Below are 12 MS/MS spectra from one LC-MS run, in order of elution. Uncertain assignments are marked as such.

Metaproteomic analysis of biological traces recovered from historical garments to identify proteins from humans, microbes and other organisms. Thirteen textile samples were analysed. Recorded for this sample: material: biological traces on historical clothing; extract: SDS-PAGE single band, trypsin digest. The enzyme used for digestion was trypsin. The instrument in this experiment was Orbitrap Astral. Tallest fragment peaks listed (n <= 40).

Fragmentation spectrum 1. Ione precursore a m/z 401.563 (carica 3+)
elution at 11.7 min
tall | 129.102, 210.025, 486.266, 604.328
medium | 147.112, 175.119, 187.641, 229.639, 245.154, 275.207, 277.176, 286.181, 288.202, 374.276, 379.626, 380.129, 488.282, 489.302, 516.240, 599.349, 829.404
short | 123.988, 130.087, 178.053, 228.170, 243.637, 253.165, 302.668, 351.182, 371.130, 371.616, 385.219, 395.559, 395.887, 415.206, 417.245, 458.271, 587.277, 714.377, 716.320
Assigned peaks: 129.102 is y1-H2O, 130.087 is y1-NH3, 147.112 is y1, 187.641 is y3²⁺, 228.170 is int VK, 243.637 is b4²⁺, 245.154 is y4²⁺, 253.165 is b2-NH3, 275.207 is y2, 302.668 is y5²⁺, 374.276 is y3, 385.219 is b3, 395.559 is precursor-H2O³⁺, 395.887 is precursor-NH3³⁺, 415.206 is b7²⁺, 458.271 is a4, 486.266 is b4, 489.302 is y4, 599.349 is b5, 604.328 is y5, 714.377 is b6, 829.404 is b7
Rank 1: RIDTIDDVKK
Estimated confidence: moderate, 65%
Close rivals: RIDTDIDVKK [very low, 10%]; another sequence or form [very low, 25%]

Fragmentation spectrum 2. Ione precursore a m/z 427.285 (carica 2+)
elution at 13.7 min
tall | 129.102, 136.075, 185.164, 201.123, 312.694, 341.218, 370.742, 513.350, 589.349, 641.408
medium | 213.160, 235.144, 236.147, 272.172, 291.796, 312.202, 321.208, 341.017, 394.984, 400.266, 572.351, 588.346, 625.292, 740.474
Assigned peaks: 185.164 is a2, 213.160 is b2, 272.172 is y2, 312.694 is y5-NH3²⁺, 321.208 is y5²⁺, 341.218 is b3, 370.742 is y6²⁺, 400.266 is y3, 513.350 is y4, 641.408 is y5, 740.474 is y6
Rank 1: IVQLKPR
Estimated confidence: moderate, 80%
Close rivals: another sequence or form [very low, 20%]

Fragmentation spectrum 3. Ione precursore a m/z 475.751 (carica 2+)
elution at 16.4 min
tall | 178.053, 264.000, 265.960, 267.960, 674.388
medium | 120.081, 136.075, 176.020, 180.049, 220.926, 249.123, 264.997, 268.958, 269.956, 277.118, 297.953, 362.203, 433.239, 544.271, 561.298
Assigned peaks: 120.081 is imm F, 249.123 is a2, 277.118 is b2, 362.203 is y4, 433.239 is y5, 544.271 is y6-NH3, 561.298 is y6, 674.388 is y7
Rank 1: EFLQAGASK
Estimated confidence: high, 95%
Theoretical neutral mass: 949.4869 Da
Cleavages seen: 4 of 8
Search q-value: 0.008

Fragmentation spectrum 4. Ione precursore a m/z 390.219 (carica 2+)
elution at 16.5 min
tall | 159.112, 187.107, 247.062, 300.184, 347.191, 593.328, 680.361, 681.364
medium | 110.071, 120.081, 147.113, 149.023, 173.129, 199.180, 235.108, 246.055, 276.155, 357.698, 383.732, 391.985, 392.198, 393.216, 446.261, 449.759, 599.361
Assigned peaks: 120.081 is imm F, 147.113 is y1, 159.112 is a2, 187.107 is b2, 235.108 is int SF, 276.155 is y2, 347.191 is y3, 446.261 is y4, 593.328 is y5, 680.361 is y6
Rank 1: VSFVAEK
Estimated confidence: very high, 98%
Theoretical neutral mass: 778.4225 Da
Cleavages seen: 6 of 6
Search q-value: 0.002

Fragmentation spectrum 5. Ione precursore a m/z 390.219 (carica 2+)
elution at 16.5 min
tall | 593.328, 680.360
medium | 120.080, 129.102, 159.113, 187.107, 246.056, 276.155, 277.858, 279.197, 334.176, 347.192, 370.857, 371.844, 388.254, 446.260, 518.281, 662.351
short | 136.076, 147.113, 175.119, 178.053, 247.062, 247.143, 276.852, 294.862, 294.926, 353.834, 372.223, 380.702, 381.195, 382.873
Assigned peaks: 120.080 is imm F, 129.102 is y1-H2O, 147.113 is y1, 159.113 is a2, 187.107 is b2, 247.143 is int FV, 276.155 is y2, 334.176 is b3, 347.192 is y3, 446.260 is y4, 593.328 is y5, 662.351 is y6-H2O, 680.360 is y6
Rank 1: VSFVAEK
Estimated confidence: very high, 98%
Theoretical neutral mass: 778.4225 Da
Cleavages seen: 6 of 6
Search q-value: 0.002

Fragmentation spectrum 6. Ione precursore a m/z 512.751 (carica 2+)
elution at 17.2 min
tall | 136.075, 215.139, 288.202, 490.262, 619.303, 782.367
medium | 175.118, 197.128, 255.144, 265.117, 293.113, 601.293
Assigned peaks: 136.075 is imm Y, 175.118 is y1, 215.139 is a2, 265.117 is int YE-CO, 288.202 is y2, 293.113 is int YE, 490.262 is y4, 601.293 is y5-H2O, 619.303 is y5, 782.367 is y6
Rank 1: EIYESDLR
Estimated confidence: high, 95%
Theoretical neutral mass: 1023.4873 Da
Cleavages seen: 5 of 7
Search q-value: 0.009

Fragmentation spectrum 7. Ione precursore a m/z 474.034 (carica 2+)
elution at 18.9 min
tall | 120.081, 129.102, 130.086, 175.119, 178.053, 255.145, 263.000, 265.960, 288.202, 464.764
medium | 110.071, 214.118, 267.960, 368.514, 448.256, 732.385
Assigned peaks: no assignments
Rank 1: no reliable match

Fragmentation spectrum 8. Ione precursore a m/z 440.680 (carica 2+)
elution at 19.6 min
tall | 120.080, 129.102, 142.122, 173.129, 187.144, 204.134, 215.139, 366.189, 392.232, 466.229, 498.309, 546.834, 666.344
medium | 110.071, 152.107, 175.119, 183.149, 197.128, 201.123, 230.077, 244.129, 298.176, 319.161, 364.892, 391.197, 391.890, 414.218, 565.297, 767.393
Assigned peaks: no assignments
Rank 1: no peptide assigned

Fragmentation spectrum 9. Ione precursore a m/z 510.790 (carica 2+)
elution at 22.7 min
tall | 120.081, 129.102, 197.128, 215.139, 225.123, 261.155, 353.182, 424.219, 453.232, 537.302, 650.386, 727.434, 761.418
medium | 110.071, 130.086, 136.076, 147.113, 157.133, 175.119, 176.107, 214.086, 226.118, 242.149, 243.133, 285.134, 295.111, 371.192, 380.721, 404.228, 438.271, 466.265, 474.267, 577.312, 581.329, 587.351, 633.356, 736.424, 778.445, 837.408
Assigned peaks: 129.102 is y1-H2O, 130.086 is y1-NH3, 136.076 is imm Y, 147.113 is y1, 215.139 is a2, 225.123 is b2-H2O, 242.149 is int LQ, 243.133 is b2, 261.155 is y2, 353.182 is b3-H2O, 371.192 is b3, 424.219 is y3, 466.265 is b4-H2O, 537.302 is y4, 633.356 is y5-NH3, 650.386 is y5, 761.418 is y6-NH3, 778.445 is y6
Rank 1: ELQLIYNK
Estimated confidence: high, 95%
Theoretical neutral mass: 1019.5651 Da
Cleavages seen: 6 of 7
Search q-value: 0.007

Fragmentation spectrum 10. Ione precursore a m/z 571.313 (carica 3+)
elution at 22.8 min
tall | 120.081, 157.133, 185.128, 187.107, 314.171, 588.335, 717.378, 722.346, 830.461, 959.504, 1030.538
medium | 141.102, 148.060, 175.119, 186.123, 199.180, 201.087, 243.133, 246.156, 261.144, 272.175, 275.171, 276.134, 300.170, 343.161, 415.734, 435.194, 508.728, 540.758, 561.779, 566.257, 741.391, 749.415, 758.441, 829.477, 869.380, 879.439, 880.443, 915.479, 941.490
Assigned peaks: no assignments
Rank 1: no reliable match

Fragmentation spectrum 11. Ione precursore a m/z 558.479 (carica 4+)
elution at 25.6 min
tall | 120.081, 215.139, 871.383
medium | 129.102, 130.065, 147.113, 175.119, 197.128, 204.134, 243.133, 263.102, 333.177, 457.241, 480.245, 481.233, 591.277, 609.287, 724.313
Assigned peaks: no assignments
Rank 1: unassigned
Part of the spectrum fits: ELFDEFEGK, charge 2, m/z 557.26; its peaks: 147.113 is y1, 204.134 is y2, 243.133 is b2, 333.177 is y3, 480.245 is y4, 609.287 is y5, 724.313 is y6, 871.383 is y7

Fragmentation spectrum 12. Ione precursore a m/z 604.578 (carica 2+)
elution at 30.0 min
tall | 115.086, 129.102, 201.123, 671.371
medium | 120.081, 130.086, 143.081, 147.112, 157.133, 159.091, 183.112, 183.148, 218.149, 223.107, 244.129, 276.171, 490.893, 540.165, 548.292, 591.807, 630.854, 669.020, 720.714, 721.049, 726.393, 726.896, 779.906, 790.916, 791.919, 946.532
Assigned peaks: no assignments
Rank 1: no confident match